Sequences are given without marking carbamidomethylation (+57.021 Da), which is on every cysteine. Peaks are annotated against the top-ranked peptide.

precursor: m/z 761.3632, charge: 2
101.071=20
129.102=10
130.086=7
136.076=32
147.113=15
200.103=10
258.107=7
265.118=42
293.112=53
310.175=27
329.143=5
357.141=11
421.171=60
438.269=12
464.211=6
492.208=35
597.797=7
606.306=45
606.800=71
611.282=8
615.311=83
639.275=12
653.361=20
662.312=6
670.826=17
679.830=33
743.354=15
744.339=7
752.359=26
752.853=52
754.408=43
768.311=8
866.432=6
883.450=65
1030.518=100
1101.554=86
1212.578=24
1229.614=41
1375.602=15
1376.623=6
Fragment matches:
ion	m/z
immonium Q	101.071
y(1)-H2O	129.102
y(1)-NH3	130.086
immonium Y	136.076
y(1)	147.113
int. QA	200.103
int. EQ	258.107
a(2)	265.118
b(2)	293.112
y(2)	310.175
int. EQA	329.143
b(3)	421.171
y(3)	438.269
a(4)	464.211
b(4)	492.208
y(10)-H2O(2+)	606.306
y(10)-NH3(2+)	606.800
a(5)	611.282
y(10)(2+)	615.311
b(5)	639.275
y(5)	653.361
y(11)-H2O(2+)	670.826
y(11)(2+)	679.830
parent-H2O(2+)	752.359
parent-NH3(2+)	752.853
y(6)	754.408
b(6)	768.311
y(7)	883.450
y(8)	1030.518
y(9)	1101.554
y(10)-NH3	1212.578
y(10)	1229.614
b(11)	1375.602
Best candidate: YEQAFETSQKYK
Reliability: very high
Elemental formula: C69H100N16O23; Calculated mass: 1520.7147 Da; Error: -1.9 ppm; Explained intensity: 95%; Neutral mass: 1520.712 Da; Residues the ladder does not order: S8-Q9

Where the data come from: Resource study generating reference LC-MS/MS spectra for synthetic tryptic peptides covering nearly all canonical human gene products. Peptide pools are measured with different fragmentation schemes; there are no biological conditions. Sample details: run type: standard. The peptide ions were fragmented by HCD. Sample: chemically synthesised peptides.